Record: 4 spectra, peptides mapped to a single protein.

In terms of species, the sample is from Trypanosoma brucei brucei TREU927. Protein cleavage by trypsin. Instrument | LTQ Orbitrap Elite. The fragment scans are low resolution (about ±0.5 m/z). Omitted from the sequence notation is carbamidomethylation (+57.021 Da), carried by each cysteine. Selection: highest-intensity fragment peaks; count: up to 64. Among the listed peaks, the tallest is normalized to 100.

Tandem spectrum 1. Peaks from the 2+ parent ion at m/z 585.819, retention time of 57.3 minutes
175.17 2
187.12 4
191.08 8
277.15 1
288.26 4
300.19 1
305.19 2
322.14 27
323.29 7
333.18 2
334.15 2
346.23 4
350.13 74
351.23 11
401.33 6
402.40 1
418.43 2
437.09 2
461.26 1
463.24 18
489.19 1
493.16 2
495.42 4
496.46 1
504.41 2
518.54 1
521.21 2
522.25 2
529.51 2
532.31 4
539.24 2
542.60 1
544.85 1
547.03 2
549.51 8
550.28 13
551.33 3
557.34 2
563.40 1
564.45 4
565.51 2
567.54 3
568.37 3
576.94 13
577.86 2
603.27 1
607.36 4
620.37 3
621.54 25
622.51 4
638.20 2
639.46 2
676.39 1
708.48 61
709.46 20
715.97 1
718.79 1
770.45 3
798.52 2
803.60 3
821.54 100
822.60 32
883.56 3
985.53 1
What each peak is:
mz,ion
821.54,y7
350.13,b2
708.48,y6
822.60,y7 isotope
322.14,a2
621.54,y5
709.46,y6 isotope
463.24,b3
550.28,b4
576.94,p-H2O++
351.23,b2 isotope
401.33,y3
564.45,y4
495.42,y8-H2O++
607.36,b5
532.31,b4-H2O
288.26,y2
622.51,y5 isotope
883.56,b7
803.60,y7-H2O
770.45,b6
551.33,b4 isotope
504.41,y8++
565.51,y4 isotope
402.40,y3 isotope
Proposed sequence: YWLSGYILR (confidence 99%)

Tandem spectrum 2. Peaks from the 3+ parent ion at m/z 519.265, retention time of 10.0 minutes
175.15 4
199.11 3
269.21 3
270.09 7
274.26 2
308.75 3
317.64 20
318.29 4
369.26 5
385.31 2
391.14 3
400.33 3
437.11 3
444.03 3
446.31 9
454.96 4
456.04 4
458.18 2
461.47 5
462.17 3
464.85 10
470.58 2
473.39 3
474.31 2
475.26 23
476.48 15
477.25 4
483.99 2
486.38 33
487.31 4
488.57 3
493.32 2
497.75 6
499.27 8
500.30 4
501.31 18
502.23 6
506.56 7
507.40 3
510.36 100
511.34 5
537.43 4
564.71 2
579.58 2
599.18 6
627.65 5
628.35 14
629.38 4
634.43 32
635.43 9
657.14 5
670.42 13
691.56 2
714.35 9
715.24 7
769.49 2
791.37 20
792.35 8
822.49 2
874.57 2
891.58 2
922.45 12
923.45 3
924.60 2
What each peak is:
mz,ion
510.36,b8++
634.43,y5
791.37,b6
317.64,y5++
501.31,b8-H2O++
628.35,b5
922.45,b7
464.85,y7++
635.43,y5 isotope
792.35,b6 isotope
499.27,b4
629.38,b5 isotope
537.43,y4
500.30,b4 isotope
400.33,y3
269.21,y4++
923.45,b7 isotope
Proposed sequence: RNVEEYMPHRPK (confidence 99%)

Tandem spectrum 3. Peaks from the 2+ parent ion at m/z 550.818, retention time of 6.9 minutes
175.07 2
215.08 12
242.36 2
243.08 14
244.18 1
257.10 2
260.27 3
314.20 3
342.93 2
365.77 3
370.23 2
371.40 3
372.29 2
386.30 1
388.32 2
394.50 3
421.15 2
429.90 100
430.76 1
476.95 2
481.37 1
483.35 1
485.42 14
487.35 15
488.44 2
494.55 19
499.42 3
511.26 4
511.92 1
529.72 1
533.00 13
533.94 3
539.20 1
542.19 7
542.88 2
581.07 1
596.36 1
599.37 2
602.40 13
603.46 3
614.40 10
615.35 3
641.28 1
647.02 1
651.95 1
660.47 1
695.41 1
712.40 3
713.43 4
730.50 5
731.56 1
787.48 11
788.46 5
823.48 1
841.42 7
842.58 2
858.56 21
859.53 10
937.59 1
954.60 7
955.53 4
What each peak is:
mz,ion
429.90,y8++
858.56,y8
494.55,y9++
487.35,y4
243.08,b2
485.42,y9-H2O++
602.40,y5
215.08,a2
787.48,y7
614.40,b6
859.53,y8 isotope
841.42,b8
954.60,b9
730.50,y6
788.46,y7 isotope
955.53,b9 isotope
603.46,y5 isotope
712.40,y6-H2O
394.50,y7++
260.27,y2
499.42,b5
365.77,y6++
615.35,b6 isotope
314.20,b3
488.44,y4 isotope
842.58,b8 isotope
731.56,y6 isotope
Proposed sequence: LEAGKDVQIK (confidence 99%)

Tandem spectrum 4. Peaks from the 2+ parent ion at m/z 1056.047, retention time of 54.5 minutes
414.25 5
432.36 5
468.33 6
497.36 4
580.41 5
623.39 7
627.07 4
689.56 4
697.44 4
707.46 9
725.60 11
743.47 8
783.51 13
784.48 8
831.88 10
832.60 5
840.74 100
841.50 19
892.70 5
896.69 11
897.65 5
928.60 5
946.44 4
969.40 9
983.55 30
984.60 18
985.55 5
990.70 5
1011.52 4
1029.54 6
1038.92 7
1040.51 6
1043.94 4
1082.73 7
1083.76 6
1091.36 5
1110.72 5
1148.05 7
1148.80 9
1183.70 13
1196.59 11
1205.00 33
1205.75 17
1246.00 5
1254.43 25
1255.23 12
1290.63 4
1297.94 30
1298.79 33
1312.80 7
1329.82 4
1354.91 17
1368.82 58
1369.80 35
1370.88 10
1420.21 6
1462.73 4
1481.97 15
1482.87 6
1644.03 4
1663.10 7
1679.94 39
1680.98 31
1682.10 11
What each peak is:
mz,ion
840.74,y16++
1368.82,y13
1679.94,y16
1369.80,y13 isotope
1680.98,y16 isotope
983.55,y9
984.60,y9 isotope
1481.97,y14
783.51,y7
1183.70,y11
896.69,y8
725.60,b8-H2O
969.40,y19++
743.47,b8
784.48,y7 isotope
1082.73,y10
1083.76,y10 isotope
1029.54,b11
1482.87,y14 isotope
468.33,y4
414.25,b5-H2O
897.65,y8 isotope
432.36,b5
928.60,b10
1110.72,b12-H2O
1011.52,b11-H2O
1644.03,b17
Proposed sequence: SSSGLPTIGQTVSLSEVTYGK (confidence 99%)

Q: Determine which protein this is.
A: 50S ribosomal protein L2, putative (Tb05.27M3.500, Q57Z57).

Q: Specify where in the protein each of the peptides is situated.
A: LEAGKDVQIK (65-74), SSSGLPTIGQTVSLSEVTYGK (232-252), RNVEEYMPHRPK (323-334), YWLSGYILR (375-383).

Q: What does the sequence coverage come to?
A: Of 411 residues, they cover 52 (13%).